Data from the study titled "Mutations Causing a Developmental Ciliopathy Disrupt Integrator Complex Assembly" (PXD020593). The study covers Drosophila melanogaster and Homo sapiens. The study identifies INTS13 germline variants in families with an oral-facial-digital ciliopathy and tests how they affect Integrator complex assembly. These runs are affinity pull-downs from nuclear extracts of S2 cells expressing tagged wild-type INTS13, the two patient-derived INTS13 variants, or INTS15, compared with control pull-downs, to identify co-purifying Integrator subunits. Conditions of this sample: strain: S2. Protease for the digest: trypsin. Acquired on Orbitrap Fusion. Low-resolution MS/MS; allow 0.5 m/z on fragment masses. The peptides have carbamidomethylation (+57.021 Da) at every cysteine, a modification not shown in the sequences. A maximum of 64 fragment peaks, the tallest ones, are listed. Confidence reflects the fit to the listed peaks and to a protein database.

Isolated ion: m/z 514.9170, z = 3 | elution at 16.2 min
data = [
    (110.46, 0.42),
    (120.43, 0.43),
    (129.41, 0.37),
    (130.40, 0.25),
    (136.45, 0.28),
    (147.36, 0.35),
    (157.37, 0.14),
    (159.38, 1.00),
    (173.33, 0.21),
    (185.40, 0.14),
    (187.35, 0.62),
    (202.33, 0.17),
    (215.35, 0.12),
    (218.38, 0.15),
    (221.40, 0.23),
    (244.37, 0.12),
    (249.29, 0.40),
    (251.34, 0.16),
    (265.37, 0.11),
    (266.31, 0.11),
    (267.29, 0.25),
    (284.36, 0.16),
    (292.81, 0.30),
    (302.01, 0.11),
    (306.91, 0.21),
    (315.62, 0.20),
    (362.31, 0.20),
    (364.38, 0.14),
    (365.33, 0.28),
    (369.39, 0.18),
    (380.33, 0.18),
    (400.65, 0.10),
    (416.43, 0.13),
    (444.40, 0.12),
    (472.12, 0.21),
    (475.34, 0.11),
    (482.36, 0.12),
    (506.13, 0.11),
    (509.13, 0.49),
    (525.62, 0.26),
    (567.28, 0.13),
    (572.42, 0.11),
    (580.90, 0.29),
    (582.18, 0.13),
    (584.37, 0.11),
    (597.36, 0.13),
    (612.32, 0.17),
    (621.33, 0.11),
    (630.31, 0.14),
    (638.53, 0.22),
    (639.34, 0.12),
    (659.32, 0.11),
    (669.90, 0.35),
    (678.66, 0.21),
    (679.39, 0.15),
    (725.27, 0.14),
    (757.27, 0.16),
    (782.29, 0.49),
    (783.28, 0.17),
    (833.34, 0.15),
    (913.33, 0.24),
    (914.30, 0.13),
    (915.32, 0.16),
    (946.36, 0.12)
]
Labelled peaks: 110.46 Imm-H, 120.43 Imm-F, 147.36 y1, 218.38 y2, 249.29 b2-H2O, 267.29 b2, 362.31 b3-H2O, 365.33 y3, 380.33 b3, 475.34 b4-H2O, 509.13 precursor-H2O^3, 567.28 y5, 638.53 y6, 725.27 y7, 782.29 y8, 783.28 y8 M+1
Sequences that fit: {"EHLLHMGSASDFAK": "99%"}
Chemical formula: C67H103N19O21S
Theoretical neutral mass: 1541.7297 Da
Error: -0.3 ppm
Backbone bonds with an ion: 9 of 13
From protein: RE67757p (Ski6, Q8SYC8)
Organism: Drosophila melanogaster
Order not fixed by the main ion series: E1-H2, L4-M6, S10-D11